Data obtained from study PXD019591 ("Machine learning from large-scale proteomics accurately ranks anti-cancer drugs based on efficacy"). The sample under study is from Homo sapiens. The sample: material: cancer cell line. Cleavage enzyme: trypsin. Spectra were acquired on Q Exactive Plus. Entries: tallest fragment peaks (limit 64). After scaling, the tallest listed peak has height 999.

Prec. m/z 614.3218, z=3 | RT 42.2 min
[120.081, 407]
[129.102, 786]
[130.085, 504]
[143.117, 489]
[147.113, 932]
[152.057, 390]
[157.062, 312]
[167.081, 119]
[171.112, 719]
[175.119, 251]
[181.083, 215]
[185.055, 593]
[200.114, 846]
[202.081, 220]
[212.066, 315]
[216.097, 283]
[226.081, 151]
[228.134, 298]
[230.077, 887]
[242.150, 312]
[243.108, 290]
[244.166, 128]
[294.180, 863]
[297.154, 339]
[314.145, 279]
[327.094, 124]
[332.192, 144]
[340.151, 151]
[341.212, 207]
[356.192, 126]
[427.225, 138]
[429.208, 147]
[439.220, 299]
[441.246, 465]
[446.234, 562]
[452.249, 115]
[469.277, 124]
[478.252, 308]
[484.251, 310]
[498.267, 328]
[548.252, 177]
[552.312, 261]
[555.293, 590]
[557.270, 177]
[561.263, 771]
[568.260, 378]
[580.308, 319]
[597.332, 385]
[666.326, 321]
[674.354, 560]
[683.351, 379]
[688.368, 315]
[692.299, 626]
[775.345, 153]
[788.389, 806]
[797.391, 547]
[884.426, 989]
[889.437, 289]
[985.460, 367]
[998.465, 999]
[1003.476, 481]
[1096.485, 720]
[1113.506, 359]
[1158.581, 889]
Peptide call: VAAQNLIQNTNIDNGQK (99%)
Modifications: none | Share of listed intensity explained: 36% | Bonds covered: 12 of 16 | Species: Homo sapiens | Observed mass: 1839.944 Da | Residues the ladder does not order: V1-A2, Q4-N5, I7-Q8, G15-Q16
Marked peaks: 147.113 [y1] | 332.192 [y3] | 446.234 [y4] | 561.263 [y5] | 674.354 [y6] | 788.389 [y7] | 889.437 [y8] | 1003.476 [y9] | 171.112 [b2] | 242.150 [b3] | 484.251 [b5] | 597.332 [b6] | 129.102 [y1-H2O] | 130.085 [y1-NH3] | 429.208 [y4-NH3] | 985.460 [y9-H2O] | 557.270 [y10-H2O^2+] | 580.308 [b6-NH3] | 143.117 [a2] | 314.145 [AQN internal] | 356.192 [QNL internal] | 469.277 [QNLI internal]